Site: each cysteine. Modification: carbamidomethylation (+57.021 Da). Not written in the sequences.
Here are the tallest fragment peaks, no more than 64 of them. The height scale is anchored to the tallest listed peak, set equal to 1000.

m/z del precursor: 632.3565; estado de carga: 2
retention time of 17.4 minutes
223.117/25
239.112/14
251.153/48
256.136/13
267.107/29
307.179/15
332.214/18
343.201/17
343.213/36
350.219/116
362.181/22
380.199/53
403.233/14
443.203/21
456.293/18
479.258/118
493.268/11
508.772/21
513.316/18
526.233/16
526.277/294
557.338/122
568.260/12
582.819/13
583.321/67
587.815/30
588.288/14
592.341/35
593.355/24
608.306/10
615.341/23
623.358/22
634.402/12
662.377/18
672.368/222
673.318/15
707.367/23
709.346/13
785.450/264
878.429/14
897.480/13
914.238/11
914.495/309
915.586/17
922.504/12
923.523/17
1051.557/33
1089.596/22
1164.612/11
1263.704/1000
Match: VLHELDTLPAR
Confidence: very high
Chemical formula: C56H94N16O17
Calculated mass: 1262.6983 Da
Error: +0.1 ppm
Intensity explained: 82%
Cleavages seen: 9 of 10
Measured neutral mass: 1262.698 Da
Residues whose order the peaks leave open: P9-A10
Identified fragments:
343.213 → y3
456.293 → y4
557.338 → y5
672.368 → y6
785.450 → y7
914.495 → y8
1051.557 → y9
526.277 → y9++
582.819 → y10++
350.219 → b3
479.258 → b4
592.341 → b5
707.367 → b6
1089.596 → b10
897.480 → y8-NH3
332.214 → b3-H2O
623.358 → p-H2O++
1263.704 → p
239.112 → int(HE-CO)
267.107 → int(HE)

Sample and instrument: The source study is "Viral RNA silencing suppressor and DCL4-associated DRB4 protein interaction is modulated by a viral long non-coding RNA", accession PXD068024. organism=Nicotiana benthamiana. Sample conditions: material: leaf; treatment: TurboID-EYFP-p14 (bait); extract: streptavidin enrichment of biotinylated proteins; dose: 200 µM biotin; time: 40 h post-infiltration plus 6 h biotin; method: timsTOF Pro 2, DDA. Proteolysis was carried out with trypsin.